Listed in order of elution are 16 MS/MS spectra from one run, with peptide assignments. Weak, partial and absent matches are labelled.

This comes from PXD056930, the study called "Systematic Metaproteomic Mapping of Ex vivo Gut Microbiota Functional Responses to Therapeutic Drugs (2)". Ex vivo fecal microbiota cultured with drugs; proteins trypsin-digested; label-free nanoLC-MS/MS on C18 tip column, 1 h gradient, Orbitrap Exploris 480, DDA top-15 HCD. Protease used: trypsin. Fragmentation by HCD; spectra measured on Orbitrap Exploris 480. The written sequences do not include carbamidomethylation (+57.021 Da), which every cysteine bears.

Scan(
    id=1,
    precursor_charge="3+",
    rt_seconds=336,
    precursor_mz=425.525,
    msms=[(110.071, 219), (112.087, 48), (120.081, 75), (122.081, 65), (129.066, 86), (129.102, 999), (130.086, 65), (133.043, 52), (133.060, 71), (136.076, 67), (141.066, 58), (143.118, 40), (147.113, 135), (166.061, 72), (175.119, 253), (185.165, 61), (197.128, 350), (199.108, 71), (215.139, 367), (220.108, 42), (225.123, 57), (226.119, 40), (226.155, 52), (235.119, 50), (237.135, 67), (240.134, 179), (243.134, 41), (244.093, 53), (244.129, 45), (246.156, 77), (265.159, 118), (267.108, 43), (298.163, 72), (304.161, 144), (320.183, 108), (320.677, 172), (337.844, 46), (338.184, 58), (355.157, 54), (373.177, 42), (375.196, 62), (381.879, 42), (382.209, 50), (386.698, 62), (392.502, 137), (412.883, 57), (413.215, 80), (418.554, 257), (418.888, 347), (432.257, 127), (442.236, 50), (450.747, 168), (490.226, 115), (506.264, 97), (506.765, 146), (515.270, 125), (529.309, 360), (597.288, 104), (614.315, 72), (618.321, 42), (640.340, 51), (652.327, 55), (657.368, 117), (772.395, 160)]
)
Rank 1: VHEMCKDEAR
Conf.: 90%
Not ruled out: none
What each peak is:
110.071: H immonium
112.087: R-17 immonium
133.043: C(cam) immonium
175.119: y1
237.135: b2
246.156: y2
338.184: a3
375.196: y3
392.502: y9(3+)
490.226: y4
618.321: y5

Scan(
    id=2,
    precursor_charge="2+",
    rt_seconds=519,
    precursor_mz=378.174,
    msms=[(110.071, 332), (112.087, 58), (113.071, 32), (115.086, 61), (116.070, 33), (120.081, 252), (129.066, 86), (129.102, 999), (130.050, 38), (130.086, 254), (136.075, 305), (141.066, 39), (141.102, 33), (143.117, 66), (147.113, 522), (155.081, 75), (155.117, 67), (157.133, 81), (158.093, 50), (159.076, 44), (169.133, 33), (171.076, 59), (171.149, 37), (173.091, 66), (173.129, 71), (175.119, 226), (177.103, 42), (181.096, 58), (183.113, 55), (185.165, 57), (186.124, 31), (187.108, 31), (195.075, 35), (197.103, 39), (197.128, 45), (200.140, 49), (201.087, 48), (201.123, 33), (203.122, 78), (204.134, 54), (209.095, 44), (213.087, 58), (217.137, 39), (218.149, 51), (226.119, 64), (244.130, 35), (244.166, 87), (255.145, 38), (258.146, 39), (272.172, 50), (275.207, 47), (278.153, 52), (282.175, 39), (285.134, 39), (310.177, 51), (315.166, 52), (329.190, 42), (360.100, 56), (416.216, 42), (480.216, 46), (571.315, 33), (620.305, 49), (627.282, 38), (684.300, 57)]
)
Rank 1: AGFM(ox)EGK
Conf.: 99%
Not ruled out: none
What each peak is:
120.081: F immonium
129.066: b2
129.102: y1-18
130.086: y1-17
147.113: y1
186.124: y2-18
187.108: y2-17
204.134: y2
315.166: y3-18
416.216: y4-64
480.216: y4
620.305: y6-64
627.282: y5
684.300: y6

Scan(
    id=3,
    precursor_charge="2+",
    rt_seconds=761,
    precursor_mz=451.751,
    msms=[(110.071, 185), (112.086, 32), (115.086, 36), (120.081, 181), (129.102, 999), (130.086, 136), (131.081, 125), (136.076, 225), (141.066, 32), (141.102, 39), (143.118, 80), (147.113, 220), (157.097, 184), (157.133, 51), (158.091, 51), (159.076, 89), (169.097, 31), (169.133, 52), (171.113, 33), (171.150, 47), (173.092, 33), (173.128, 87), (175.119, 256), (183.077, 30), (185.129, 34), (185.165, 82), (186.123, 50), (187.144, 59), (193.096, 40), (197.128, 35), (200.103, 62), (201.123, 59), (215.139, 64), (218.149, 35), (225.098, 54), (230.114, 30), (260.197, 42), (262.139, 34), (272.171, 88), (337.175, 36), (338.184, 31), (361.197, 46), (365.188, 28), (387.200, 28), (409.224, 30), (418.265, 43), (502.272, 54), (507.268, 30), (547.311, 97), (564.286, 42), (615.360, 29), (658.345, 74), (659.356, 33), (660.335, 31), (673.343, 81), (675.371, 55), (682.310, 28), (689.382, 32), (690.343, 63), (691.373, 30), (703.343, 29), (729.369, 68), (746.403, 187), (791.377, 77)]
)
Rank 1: GVAQESALK
Conf.: 99%
Not ruled out: none
What each peak is:
129.102: a2
130.086: y1-17
131.081: SA-28 internal
141.066: SA-18 internal
143.118: VA-28 internal
147.113: y1
157.097: b2
157.133: AL-28 internal
159.076: SA internal
171.113: VA internal
185.129: AL internal
200.103: AQ internal
201.123: y4-17(2+)
260.197: y2
338.184: y6(2+)
365.188: y7-17(2+)
418.265: y4
547.311: y5
658.345: y6-17
675.371: y6
746.403: y7

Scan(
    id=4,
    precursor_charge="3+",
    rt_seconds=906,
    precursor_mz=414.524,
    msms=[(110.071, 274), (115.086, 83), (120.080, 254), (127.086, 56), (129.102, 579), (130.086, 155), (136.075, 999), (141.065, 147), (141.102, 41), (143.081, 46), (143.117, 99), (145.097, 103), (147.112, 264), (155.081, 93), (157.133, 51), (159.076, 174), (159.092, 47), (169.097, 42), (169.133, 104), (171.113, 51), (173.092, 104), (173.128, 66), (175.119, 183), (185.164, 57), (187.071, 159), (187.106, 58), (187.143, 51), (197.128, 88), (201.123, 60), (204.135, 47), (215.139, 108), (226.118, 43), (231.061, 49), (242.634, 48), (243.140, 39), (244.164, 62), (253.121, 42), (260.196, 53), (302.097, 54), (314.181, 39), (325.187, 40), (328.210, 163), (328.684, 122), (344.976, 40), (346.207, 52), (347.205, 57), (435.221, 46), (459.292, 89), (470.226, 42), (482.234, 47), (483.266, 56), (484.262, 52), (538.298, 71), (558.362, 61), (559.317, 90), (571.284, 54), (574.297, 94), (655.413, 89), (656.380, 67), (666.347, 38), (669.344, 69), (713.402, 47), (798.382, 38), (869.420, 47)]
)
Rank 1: ADDAAEWHAAGK
Conf.: 99%
Not ruled out: none
What each peak is:
110.071: H immonium
129.102: y1-18
130.086: y1-17
147.112: y1
159.076: a2
159.092: W immonium
187.071: b2
187.106: y2-17
204.135: y2
302.097: b3
346.207: y4
483.266: y5
669.344: y6
798.382: y7
869.420: y8

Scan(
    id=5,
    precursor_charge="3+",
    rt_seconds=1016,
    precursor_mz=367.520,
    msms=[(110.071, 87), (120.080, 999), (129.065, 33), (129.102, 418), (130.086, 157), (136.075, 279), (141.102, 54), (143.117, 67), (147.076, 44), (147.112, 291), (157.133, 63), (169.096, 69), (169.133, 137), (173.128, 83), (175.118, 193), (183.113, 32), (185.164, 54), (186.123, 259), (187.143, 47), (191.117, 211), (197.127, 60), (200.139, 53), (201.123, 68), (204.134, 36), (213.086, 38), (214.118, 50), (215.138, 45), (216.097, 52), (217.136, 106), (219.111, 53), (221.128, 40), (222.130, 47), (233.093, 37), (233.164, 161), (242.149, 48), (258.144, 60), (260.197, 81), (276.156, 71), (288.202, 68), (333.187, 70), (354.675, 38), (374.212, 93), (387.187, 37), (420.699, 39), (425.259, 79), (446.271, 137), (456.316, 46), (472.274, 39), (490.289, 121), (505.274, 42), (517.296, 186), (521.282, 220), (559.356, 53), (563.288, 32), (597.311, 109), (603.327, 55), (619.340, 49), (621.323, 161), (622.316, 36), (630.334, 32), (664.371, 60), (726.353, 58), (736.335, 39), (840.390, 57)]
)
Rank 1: FINEGDHIR
Conf.: 85%
Not ruled out: none
What each peak is:
110.071: H immonium
120.080: F immonium
175.118: y1
233.164: a2
288.202: y2
354.675: y6-18(2+)
420.699: y7(2+)
425.259: y3
597.311: y5
726.353: y6
840.390: y7

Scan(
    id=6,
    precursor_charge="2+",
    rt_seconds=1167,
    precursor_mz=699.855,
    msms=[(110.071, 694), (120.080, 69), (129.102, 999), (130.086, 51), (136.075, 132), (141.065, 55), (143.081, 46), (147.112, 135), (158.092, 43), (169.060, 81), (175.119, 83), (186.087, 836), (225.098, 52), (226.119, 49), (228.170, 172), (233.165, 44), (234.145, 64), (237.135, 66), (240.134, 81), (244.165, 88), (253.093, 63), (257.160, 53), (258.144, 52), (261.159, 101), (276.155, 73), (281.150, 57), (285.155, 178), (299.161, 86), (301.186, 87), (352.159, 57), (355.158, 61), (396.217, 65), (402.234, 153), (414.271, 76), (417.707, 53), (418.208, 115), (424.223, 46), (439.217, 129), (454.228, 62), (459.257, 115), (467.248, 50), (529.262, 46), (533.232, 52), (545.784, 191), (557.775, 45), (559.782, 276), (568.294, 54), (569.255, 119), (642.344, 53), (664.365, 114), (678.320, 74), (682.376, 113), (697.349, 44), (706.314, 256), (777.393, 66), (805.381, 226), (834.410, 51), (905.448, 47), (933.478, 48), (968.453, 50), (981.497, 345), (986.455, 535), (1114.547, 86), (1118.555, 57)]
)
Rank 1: ANVKPEQVDHVY
Conf.: 99%
Not ruled out: none
What each peak is:
110.071: H immonium
136.075: Y immonium
158.092: a2
169.060: b2-17
186.087: b2
225.098: DH-28 internal
228.170: VK internal
237.135: HV internal
253.093: DH internal
257.160: a3
281.150: y2
285.155: b3
352.159: VDH internal
355.158: PEQ internal
418.208: y3
454.228: PEQV internal
533.232: y4
557.775: y9(2+)
559.782: b10(2+)
569.255: PEQVD internal
706.314: PEQVDH internal
968.453: y8-18
981.497: b9
986.455: y8
1114.547: y9
1118.555: b10

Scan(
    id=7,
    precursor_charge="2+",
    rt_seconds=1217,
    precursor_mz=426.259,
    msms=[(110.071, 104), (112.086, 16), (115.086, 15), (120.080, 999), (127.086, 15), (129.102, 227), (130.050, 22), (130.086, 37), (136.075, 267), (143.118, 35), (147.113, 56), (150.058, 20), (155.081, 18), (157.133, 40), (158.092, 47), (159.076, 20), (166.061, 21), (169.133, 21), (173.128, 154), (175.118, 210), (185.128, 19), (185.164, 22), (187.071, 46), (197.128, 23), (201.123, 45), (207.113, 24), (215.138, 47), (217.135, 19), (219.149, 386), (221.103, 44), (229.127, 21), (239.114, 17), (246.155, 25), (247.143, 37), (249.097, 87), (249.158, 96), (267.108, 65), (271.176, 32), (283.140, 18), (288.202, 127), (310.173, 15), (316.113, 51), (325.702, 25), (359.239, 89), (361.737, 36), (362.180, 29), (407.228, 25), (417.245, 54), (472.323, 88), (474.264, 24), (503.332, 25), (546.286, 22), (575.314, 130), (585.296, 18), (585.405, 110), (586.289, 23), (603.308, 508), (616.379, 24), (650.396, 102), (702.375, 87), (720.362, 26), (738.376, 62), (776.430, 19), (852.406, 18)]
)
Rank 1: EHILLAR
Conf.: 90%
Not ruled out: none
What each peak is:
110.071: H immonium
112.086: R-17 immonium
158.092: y1-17
175.118: y1
229.127: y2-17
239.114: a2
246.155: y2
247.143: b4(2+)
249.097: b2-18
267.108: b2
359.239: y3
361.737: y6(2+)
362.180: b3-18
472.323: y4
585.405: y5

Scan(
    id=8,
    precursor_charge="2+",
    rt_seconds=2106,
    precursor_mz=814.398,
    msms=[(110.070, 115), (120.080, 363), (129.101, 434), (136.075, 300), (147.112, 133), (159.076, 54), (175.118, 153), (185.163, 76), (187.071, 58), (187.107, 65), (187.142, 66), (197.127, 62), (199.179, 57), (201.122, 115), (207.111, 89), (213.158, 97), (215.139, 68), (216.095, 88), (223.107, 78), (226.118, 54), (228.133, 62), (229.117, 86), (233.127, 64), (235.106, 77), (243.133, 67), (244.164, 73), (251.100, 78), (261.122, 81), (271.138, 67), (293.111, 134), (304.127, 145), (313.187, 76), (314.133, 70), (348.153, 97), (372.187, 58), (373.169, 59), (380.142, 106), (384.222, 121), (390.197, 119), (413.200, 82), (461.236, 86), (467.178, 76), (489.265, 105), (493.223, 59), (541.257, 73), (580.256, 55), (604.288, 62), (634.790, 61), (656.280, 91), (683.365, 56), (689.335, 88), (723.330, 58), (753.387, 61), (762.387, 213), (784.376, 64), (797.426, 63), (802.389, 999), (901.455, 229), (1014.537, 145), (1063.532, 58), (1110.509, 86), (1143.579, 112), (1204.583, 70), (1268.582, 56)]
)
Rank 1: unknown

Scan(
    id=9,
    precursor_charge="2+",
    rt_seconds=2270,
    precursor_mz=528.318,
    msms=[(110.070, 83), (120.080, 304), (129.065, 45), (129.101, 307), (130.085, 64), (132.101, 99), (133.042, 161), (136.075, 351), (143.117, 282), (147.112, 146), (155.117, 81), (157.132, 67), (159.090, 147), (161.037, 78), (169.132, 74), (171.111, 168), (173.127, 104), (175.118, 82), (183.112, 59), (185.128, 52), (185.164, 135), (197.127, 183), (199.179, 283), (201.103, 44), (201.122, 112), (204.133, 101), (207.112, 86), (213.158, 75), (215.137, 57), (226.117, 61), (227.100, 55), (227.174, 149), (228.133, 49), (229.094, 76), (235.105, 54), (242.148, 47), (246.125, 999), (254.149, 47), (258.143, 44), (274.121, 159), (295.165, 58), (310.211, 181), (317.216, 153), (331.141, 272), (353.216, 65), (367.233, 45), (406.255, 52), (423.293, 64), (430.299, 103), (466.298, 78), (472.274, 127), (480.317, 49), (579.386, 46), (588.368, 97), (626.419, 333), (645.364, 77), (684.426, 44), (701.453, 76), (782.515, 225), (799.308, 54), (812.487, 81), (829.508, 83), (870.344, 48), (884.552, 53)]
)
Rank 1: CIGVPVILGK
Conf.: 99%
Not ruled out: none
What each peak is:
129.101: y1-18
130.085: y1-17
133.042: a1
147.112: y1
204.133: y2
246.125: a2
254.149: GVP internal
274.121: b2
310.211: PVI internal
317.216: y3
331.141: b3
353.216: GVPV internal
367.233: IGVP internal
423.293: PVIL internal
430.299: y4
480.317: PVILG internal
626.419: y6
782.515: y8

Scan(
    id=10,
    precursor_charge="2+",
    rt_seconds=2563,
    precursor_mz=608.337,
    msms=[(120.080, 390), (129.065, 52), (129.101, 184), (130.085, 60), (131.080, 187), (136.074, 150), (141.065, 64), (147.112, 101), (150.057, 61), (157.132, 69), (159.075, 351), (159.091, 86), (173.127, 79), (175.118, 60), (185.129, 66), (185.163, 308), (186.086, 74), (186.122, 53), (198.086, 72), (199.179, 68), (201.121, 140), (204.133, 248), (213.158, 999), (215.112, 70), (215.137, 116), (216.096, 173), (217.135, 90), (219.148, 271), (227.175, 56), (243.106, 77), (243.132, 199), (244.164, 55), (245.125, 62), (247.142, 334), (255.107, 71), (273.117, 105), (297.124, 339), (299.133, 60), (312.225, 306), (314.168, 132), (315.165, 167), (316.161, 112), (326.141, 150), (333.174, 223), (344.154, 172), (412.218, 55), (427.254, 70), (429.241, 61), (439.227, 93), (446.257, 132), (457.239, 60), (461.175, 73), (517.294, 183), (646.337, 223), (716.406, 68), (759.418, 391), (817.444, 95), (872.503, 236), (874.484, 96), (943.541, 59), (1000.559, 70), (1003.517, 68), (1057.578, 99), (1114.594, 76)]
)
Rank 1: TGGGALLEAIEGK
Conf.: 99%
Not ruled out: none
What each peak is:
129.065: GA internal
129.101: y1-18
130.085: y1-17
131.080: a2
141.065: b2-18
147.112: y1
157.132: AL-28 internal
159.075: b2
185.129: AL internal
186.086: GGA internal
186.122: y2-18
198.086: b3-18
199.179: LL-28 internal
204.133: y2
215.137: LE-28 internal
216.096: b3
227.175: LL internal
243.106: GGGA internal
243.132: LE internal
245.125: a4
255.107: b4-18
273.117: b4
314.168: LEA internal
315.165: y3-18
316.161: a5
326.141: b5-18
333.174: y3
344.154: b5
427.254: ALLE internal
429.241: a6
439.227: b6-18
446.257: y4
457.239: b6
517.294: y5
646.337: y6
759.418: y7
872.503: y8
943.541: y9
1000.559: y10
1057.578: y11
1114.594: y12

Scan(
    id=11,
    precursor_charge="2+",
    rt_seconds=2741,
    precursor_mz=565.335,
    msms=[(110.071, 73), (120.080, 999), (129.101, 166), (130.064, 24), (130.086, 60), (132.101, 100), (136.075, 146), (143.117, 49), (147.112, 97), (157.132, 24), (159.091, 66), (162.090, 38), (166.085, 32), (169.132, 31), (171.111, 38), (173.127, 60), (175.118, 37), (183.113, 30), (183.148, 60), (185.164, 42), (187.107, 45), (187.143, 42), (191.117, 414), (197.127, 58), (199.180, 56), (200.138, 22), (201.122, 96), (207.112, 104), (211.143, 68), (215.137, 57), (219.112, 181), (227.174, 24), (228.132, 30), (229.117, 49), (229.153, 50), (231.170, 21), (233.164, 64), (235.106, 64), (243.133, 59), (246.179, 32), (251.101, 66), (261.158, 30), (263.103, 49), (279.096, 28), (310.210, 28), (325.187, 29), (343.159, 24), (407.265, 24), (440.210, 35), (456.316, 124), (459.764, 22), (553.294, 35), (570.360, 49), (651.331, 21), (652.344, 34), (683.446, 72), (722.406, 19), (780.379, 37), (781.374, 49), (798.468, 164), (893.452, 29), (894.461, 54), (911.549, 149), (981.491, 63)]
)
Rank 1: AFLDINPLVK
Conf.: 99%
Not ruled out: none
What each peak is:
120.080: F immonium
129.101: y1-18
130.086: y1-17
147.112: y1
183.148: PL-28 internal
191.117: a2
200.138: IN-28 internal
201.122: LD-28 internal
211.143: PL internal
219.112: b2
228.132: IN internal
229.117: LD internal
229.153: y2-17
233.164: FL-28 internal
246.179: y2
261.158: FL internal
310.210: PLV internal
325.187: INP internal
343.159: DIN internal
440.210: DINP internal
456.316: y4
570.360: y5
683.446: y6
798.468: y7
911.549: y8

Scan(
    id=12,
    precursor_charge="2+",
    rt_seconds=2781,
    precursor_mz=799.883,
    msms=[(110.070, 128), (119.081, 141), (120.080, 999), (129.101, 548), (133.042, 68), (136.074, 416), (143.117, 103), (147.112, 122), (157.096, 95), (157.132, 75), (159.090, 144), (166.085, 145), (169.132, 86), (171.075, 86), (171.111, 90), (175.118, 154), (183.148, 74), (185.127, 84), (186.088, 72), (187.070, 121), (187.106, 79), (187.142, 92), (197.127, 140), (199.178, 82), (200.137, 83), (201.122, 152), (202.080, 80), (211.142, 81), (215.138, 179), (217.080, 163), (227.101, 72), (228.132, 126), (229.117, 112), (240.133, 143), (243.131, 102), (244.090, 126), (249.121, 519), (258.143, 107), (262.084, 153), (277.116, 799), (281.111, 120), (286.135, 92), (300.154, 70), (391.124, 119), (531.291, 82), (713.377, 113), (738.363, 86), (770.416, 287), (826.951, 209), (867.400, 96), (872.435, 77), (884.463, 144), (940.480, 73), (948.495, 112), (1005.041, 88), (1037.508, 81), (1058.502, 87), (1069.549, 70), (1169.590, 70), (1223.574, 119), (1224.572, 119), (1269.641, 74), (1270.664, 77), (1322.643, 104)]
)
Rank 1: FEVGEGIEKVETDF
Conf.: 99%
Not ruled out: none
What each peak is:
120.080: F immonium
166.085: y1
244.090: GEG internal
249.121: a2
277.116: b2
281.111: y2
286.135: EVG internal
300.154: EGI internal
738.363: y6
867.400: y7
1037.508: y9
1223.574: y11
1224.572: y11+i
1322.643: y12

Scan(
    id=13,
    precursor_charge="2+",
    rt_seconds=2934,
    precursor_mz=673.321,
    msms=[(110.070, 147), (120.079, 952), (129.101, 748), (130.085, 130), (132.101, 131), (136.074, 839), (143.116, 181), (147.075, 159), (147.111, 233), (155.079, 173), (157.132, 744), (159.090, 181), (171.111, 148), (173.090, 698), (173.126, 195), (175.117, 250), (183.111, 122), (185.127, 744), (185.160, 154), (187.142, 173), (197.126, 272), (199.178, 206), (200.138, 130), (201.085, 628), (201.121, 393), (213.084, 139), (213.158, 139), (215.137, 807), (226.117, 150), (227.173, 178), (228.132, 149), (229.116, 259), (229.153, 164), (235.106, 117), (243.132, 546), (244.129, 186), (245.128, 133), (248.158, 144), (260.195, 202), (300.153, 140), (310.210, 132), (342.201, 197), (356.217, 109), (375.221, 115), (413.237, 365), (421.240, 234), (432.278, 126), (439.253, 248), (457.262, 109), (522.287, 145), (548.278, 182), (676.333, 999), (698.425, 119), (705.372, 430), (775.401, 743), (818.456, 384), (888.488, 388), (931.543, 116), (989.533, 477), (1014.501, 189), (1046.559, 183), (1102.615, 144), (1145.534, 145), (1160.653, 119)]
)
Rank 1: AEMSEYLFDKL
Conf.: 85%
Not ruled out: none
What each peak is:
120.079: F immonium
132.101: y1
136.074: Y immonium
173.090: a2
201.085: b2
260.195: y2
375.221: y3
522.287: y4
1014.501: y8
1145.534: y9

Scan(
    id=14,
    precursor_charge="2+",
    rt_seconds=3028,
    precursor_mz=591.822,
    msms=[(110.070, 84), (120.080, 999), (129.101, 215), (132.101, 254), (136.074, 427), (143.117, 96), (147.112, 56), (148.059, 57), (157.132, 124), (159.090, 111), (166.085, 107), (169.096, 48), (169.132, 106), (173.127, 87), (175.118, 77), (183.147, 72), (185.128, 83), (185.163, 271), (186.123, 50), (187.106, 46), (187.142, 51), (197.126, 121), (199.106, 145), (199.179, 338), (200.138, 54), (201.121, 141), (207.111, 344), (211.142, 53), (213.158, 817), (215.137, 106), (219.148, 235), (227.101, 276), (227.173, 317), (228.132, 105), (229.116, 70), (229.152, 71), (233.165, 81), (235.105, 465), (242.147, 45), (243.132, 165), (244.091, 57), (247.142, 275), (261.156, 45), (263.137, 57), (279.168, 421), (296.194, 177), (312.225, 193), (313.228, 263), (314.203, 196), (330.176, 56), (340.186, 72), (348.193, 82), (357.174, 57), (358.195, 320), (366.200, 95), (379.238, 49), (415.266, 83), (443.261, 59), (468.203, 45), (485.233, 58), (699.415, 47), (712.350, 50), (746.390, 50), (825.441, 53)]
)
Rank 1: AGLNEINLPEL
Conf.: 80%
Not ruled out: none
What each peak is:
132.101: y1
242.147: b3
243.132: y2-18
340.186: y3-18
358.195: y3
468.203: b5-17
485.233: b5
712.350: b7
825.441: b8

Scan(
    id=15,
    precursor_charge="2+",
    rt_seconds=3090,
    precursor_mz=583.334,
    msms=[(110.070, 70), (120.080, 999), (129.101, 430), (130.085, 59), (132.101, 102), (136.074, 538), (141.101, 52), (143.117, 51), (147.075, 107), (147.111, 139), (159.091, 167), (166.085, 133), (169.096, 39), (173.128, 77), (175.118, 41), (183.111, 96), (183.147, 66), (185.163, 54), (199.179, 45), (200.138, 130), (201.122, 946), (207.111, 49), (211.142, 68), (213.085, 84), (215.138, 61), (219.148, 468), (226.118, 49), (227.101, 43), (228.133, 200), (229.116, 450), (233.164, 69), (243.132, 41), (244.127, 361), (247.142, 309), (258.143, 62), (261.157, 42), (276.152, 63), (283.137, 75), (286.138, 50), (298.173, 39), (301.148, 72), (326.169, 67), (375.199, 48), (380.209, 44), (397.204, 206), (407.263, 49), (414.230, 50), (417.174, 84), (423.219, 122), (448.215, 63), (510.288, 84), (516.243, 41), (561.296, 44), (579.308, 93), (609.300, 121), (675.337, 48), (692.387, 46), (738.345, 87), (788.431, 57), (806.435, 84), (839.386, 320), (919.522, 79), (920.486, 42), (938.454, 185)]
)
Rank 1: VFLNIGDKFL
Conf.: 90%
Not ruled out: none
What each peak is:
120.080: F immonium
132.101: y1
219.148: a2
247.142: b2
261.157: y2-18
286.138: IGD internal
301.148: GDK internal
375.199: FLN internal
407.263: y3
414.230: IGDK internal
448.215: GDKF internal
561.296: y5-18
579.308: y5
692.387: y6
788.431: y7-18
806.435: y7
919.522: y8

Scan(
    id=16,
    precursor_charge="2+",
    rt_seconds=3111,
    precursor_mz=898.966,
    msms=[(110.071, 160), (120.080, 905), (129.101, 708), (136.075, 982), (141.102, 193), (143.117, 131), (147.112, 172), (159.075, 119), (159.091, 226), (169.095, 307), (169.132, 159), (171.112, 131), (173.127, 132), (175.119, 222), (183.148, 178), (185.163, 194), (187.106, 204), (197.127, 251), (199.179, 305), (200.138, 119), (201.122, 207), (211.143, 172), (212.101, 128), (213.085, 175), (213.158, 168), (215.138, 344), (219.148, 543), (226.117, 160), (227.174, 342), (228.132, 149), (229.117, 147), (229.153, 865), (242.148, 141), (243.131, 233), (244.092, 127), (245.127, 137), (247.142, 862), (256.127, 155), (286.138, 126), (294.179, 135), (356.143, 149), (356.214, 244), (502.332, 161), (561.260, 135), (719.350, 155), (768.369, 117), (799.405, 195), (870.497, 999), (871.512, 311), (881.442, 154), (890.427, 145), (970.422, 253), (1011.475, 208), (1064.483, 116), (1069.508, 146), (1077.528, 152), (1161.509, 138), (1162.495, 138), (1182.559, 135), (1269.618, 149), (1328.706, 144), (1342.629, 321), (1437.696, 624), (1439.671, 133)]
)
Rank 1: VFIPASLVSDTYEKDL
Conf.: 85%
Not ruled out: none
What each peak is:
120.080: F immonium
136.075: Y immonium
219.148: a2
229.117: y2-18
247.142: b2
256.127: PAS internal
719.350: y13(2+)
768.369: y6
970.422: y8
1069.508: y9
1182.559: y10
1269.618: y11
1437.696: y13